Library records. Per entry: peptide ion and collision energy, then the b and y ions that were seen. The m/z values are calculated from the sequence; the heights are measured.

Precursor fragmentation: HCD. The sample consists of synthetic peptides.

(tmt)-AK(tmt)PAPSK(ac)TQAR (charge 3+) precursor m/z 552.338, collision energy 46
175.119 100 y1
246.156 8 y2
301.207 45 b1
329.736 37 b2^2
378.263 9 b3^2
413.781 63 b4^2
415.230 7 y7^2
475.262 16 y4
505.824 28 b6^2
590.876 18 b7^2
658.465 15 b2
677.904 8 y10^2
732.400 20 y6
826.555 8 b4
829.453 48 y7
900.490 12 y8
997.543 66 y9

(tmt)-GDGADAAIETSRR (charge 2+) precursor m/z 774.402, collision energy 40
175.119 100 y1
287.192 11 b1
402.219 46 b2
452.254 5 y8^2
459.240 8 b3
519.300 6 y4
530.277 7 b4
573.797 9 y11^2
645.304 59 b5
687.347 13 b12^2
716.341 22 b6
787.378 34 b7
900.462 10 b8
903.501 7 y8
1029.505 11 b9
1130.553 5 b10

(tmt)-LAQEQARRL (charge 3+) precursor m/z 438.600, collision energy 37
132.102 4 y1
258.174 4 y4^2
288.203 10 y2
322.204 26 y5^2
343.254 66 b1
386.725 3 y6^2
414.291 100 b2
450.754 4 y7^2
486.273 29 y8^2
513.798 11 b7^2
542.350 50 b3
643.400 10 y5
671.393 26 b4
772.442 2 y6
799.451 3 b5
971.538 3 y8

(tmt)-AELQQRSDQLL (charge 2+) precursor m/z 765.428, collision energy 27
245.186 2 y2
301.207 8 b1
373.245 2 y3
430.250 12 b2
478.280 7 b6^2
521.796 3 b7^2
543.334 6 b3
579.309 100 b8^2
643.339 24 b9^2
671.393 6 b4
699.881 44 b10^2
731.405 2 y6
799.451 4 b5
859.463 2 y7
987.522 3 y8
1100.606 6 y9
1157.611 2 b8
1229.648 4 y10

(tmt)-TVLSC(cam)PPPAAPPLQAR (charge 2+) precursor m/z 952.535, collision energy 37
175.119 20 y1
331.218 73 b1
430.286 86 b2
509.296 12 y10^2
543.370 67 b3
557.822 4 y11^2
584.352 6 y5
630.402 53 b4
681.404 57 y6
752.441 12 y7
790.433 57 b5
823.478 5 y8
887.486 8 b6
920.531 23 y9
1017.584 35 y10
1114.637 100 y11
1274.667 13 y12
1361.699 22 y13
1474.783 11 y14

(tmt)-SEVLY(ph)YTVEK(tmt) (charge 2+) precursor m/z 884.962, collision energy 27
317.202 30 b1
376.276 100 y1
446.245 95 b2
505.318 70 y2
545.313 77 b3
604.387 24 y3
658.397 46 b4
705.434 27 y4
868.498 39 y5
901.427 35 b5
1064.490 17 b6
1111.527 22 y6
1165.538 8 b7
1224.611 37 y7
1264.606 13 b8
1323.680 32 y8
1393.649 28 b9

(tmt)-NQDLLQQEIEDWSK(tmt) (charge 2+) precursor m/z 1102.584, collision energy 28
344.213 16 b1
376.276 24 y1
463.308 29 y2
472.272 13 b2
587.299 83 b3
649.387 100 y3
700.383 30 b4
764.414 21 y4
813.467 35 b5
893.457 19 y5
941.525 22 b6
1006.541 16 y6
1069.584 14 b7
1135.583 12 y7
1198.627 11 b8
1263.642 11 y8
1311.711 8 b9
1391.700 9 y9
1440.753 6 b10
1504.785 5 y10
1555.780 17 b11
1617.869 9 y11

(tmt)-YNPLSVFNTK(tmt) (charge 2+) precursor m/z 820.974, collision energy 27
393.234 50 b1
507.276 100 b2
738.435 50 y4
1134.672 50 y8

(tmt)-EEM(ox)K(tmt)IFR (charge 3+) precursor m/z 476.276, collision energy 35
175.119 100 y1
322.187 8 y2
359.213 20 b1
396.768 18 y4^2
435.271 7 y3
488.255 24 b2
496.778 24 b4^2
534.807 2 y6^2
553.320 12 b5^2
626.854 7 b6^2

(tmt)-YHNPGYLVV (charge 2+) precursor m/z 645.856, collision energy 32
217.155 6 y2
371.198 4 b4^2
393.234 2 b1
399.708 90 b5^2
481.240 100 b6^2
530.292 10 b2
537.782 31 b7^2
587.316 2 b8^2
644.335 22 b3
647.376 2 y6
798.410 4 b5
961.473 8 b6
1074.557 3 b7

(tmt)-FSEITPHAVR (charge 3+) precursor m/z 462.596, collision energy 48
175.119 63 y1
241.645 33 y4^2
274.187 15 y2
345.224 52 y3
377.239 58 b1
464.271 79 b2
482.283 31 y4
579.336 28 y5
593.313 100 b3
680.384 2 y6
706.397 6 b4
807.445 1 b5